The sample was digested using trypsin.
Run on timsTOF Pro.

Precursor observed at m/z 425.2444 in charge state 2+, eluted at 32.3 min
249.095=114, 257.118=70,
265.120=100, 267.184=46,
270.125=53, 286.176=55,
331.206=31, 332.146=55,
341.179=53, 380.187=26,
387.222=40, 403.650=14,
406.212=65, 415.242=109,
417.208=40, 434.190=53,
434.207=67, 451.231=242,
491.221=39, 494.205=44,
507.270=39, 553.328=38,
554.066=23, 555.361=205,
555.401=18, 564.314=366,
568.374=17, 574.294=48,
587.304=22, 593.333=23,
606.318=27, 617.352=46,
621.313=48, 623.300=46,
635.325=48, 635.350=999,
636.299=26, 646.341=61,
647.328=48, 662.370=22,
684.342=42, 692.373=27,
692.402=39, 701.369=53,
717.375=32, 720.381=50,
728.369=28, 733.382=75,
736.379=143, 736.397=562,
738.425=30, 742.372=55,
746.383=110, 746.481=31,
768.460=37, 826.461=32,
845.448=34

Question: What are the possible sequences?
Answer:
  LTALFER | 98%

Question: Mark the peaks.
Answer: b3 = 286.176, y3-NH3 = 434.207, y3 = 451.231, y4 = 564.314, y5 = 635.350, y6 = 736.397

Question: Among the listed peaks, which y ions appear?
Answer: y3, y4, y5 and y6.

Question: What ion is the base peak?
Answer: m/z 635.350 corresponds to y5, i.e. the last 5 residues (ALFER), charge 1+.

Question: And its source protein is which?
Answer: Sensor protein DivL (divL, Q9RQQ9), residues 111 to 117.